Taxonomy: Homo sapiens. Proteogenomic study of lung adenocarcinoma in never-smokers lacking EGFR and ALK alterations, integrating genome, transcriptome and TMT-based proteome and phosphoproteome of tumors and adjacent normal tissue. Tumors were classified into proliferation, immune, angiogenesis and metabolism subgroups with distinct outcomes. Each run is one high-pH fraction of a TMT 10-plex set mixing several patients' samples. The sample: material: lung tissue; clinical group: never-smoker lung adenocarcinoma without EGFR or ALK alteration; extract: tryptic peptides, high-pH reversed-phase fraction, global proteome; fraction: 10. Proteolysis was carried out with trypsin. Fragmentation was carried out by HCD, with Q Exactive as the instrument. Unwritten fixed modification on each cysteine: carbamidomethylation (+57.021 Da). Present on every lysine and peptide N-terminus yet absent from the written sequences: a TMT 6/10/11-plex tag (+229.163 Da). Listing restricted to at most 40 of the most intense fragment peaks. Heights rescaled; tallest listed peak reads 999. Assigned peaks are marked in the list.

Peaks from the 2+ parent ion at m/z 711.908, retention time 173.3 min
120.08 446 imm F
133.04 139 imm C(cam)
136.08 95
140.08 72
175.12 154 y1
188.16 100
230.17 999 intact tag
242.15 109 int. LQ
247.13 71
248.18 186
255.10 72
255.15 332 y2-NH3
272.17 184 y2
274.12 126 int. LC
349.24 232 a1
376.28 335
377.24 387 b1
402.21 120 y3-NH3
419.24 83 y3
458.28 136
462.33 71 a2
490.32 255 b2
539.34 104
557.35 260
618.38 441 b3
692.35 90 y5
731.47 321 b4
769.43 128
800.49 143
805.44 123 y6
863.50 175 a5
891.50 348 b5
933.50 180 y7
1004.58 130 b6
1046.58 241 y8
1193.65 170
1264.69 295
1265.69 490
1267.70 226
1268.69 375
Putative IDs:
  FLQLCIFPR: 99%
PTMs: only the fixed ones
Calculated mass: 1421.8056 Da
Explained intensity: 64%
Cleavages seen: 8 of 8
Species: Homo sapiens
Residues the ladder does not order: none